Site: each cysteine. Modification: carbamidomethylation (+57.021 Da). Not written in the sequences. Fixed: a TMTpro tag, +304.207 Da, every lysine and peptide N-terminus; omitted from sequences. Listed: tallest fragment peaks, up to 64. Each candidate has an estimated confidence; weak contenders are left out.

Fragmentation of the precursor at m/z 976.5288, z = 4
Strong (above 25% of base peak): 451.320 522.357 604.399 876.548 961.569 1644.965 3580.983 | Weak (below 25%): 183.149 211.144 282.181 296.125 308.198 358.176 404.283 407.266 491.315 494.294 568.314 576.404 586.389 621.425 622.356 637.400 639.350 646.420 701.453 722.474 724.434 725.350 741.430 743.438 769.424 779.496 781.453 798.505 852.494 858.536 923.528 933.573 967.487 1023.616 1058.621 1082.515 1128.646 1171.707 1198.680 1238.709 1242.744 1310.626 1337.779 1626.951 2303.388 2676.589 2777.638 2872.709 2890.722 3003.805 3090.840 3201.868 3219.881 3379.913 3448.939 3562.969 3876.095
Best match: VSIPPYPIAGGVDDLDEDTPPIVSQFPGTVAK
ID confidence: 99%
Runners-up: none close
PTMs: only the fixed ones; Molecular formula: C166[13C]14H282N36[15N]4O55; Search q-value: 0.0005; Protein: Stromal interaction molecule 2 (Stim2, A0A8I6A6S4); Protein positions: 544-575; Species: Rattus norvegicus; Measured neutral mass: 3902.086 Da; Order not shown by the fragments: G10-T19, P20-I22, S24-Q25
Fragment assignments: internal IP-28 = 183.15 | internal IP = 211.14 | internal PIA = 282.18 | internal IPP = 308.20 | internal PPY = 358.18 | b1 = 404.28 | internal PPIV = 407.27 | y1 = 451.32 | b2 = 491.32 | internal PPIVS = 494.29 | y2 = 522.36 | internal PPYPI = 568.31 | a3 = 576.40 | b3-18 = 586.39 | b3 = 604.40 | y3 = 621.43 | internal PPIVSQ = 622.36 | internal PPYPIA = 639.35 | b4 = 701.45 | y4 = 722.47 | y5 = 779.50 | b5 = 798.51 | y6-18 = 858.54 | y6 = 876.55 | a6 = 933.57 | b6 = 961.57 | y7 = 1023.62 | b7 = 1058.62 | b8 = 1171.71 | y9 = 1238.71 | b9 = 1242.74 | y10 = 1337.78 | y13-18 = 1626.95 | y13 = 1644.97

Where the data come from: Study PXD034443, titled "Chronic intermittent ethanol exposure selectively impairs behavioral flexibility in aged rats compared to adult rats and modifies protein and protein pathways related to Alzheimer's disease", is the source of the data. The origin of the sample is Rattus norvegicus. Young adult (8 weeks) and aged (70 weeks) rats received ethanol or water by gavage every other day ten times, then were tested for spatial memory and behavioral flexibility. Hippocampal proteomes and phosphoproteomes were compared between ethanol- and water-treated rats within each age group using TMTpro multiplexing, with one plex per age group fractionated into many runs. Experimental condition: material: hippocampus; time: aged (70 weeks old at start); tmt mix: ethanol gavage and water gavage rats; fraction: 4. Digestion of the proteins employed trypsin. Data were collected on Q Exactive HF.